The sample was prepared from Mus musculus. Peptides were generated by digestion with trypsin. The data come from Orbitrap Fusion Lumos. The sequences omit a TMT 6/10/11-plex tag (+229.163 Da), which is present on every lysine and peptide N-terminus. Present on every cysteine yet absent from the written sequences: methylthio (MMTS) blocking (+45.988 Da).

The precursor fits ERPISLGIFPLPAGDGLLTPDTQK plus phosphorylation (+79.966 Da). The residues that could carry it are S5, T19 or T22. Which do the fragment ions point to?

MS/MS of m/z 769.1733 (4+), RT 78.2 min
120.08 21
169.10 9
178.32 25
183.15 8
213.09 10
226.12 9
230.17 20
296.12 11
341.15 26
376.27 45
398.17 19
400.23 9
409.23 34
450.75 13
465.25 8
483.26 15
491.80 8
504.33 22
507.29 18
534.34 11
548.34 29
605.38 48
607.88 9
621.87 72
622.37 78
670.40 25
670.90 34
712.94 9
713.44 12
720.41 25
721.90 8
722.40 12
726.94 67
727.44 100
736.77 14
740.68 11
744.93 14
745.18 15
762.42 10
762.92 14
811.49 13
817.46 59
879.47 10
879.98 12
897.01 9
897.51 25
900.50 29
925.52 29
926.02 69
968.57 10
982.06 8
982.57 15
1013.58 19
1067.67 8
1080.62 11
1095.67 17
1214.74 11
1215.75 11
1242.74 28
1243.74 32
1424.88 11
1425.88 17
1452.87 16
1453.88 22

The answer is T19, corresponding to ERPISLGIFPLPAGDGLLT[Phospho]PDTQK. The observation of y5^2 at 409.23, y3 at 605.38 and y5 at 817.46 is consistent with T19 and inconsistent with T22. Ion(s) b9^2 at 621.87, b11^2 at 726.94 and b16^2 at 925.52: match for T19, no match for S5.

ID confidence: 99%
Fragment matches: y1 at 376.27, y2 at 504.33, y3 at 605.38, y4 at 720.41, y5 at 817.46, y5^2 at 409.23, b7^2 at 491.80, b8 at 1095.67, b8^2 at 548.34, b9 at 1242.74, b9^2 at 621.87, b10^2 at 670.40, b11 at 1452.87, b11^2 at 726.94, b15^2 at 897.01, b16^2 at 925.52, b17^2 at 982.06, y5-18^2 at 400.23, y6-98 at 900.50, y6-98^2 at 450.75, y7-98 at 1013.58, y7-98^2 at 507.29, y13-98^2 at 762.42, a8 at 1067.67, a9 at 1214.74, a11 at 1424.88, internal PA at 169.10, internal PD at 213.09, internal PAG at 226.12, internal PAGD at 341.15, internal PAGDG at 398.17, F immonium at 120.08, tag ion at 230.17, b9^2 iso1 at 622.37, b10^2 iso1 at 670.90, b11^2 iso1 at 727.44, y13-98^2 iso1 at 762.92, b17^2 iso1 at 982.57, a9 iso1 at 1215.75, b9 iso1 at 1243.74, a11 iso1 at 1425.88, b11 iso1 at 1453.88